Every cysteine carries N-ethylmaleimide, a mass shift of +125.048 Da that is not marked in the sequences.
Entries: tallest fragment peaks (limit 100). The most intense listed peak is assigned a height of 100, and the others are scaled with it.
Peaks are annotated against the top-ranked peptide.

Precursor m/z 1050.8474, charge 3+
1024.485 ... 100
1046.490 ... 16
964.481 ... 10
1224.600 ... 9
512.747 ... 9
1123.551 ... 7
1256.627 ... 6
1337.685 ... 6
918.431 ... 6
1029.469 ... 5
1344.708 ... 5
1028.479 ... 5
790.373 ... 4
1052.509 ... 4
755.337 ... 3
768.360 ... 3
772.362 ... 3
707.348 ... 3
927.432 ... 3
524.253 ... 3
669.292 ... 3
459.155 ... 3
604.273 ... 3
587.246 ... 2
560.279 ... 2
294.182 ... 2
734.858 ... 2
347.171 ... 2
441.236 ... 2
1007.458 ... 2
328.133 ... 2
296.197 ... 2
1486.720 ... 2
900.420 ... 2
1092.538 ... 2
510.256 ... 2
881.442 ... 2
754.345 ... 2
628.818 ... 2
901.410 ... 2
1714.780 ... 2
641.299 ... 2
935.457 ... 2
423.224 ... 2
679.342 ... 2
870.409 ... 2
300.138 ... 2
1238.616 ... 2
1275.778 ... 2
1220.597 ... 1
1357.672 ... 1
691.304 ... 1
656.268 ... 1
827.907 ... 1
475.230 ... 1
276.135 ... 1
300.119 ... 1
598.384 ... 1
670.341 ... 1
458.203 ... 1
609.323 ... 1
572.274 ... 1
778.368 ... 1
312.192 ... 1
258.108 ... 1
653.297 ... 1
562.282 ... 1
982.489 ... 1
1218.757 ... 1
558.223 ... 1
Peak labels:
internal QE	258.108
b2	276.135
internal PIT-H2O	294.182
internal CV-CO	300.138
internal PIT	312.192
internal CV	328.133
b3	347.171
internal PITE	441.236
b4-NH3	458.203
internal TEC	459.155
b4	475.230
y9(2+)	512.747
internal TECV	558.223
y5	560.279
y10(2+)	562.282
b5-NH3	587.246
b5	604.273
internal PITEC	669.292
b6	691.304
y6	707.348
internal PITECV	768.360
b7-H2O	772.362
b7	790.373
y7	870.409
b8-H2O	900.420
b8-NH3	901.410
b8	918.431
y8	927.432
y24(3+)	935.457
y9-NH3	1007.458
y9	1024.485
b9-H2O	1028.479
b9-NH3	1029.469
b9	1046.490
y10	1123.551
y11	1224.600
b11-H2O	1238.616
b11	1256.627
y12	1337.685
b12	1357.672
b13	1486.720
b14	1714.780
Ranking:
#1 QFAQESVQQPITECVLTVPGYFGQAER (very high, 99%)
Chemical formula: C140H212N36O45S; Mass error: +2.4 ppm; Share of listed intensity explained: 80%; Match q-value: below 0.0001; Observed mass: 3149.520 Da

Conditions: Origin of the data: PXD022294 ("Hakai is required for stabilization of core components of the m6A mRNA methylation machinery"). Taxon: Drosophila melanogaster. Conditions of this sample: strain: S2R+; material: cells; genotype: control knockdown (lacZ dsRNA). Enzyme used for proteolysis: trypsin. Fragmentation was carried out by HCD, with Q Exactive Plus as the instrument.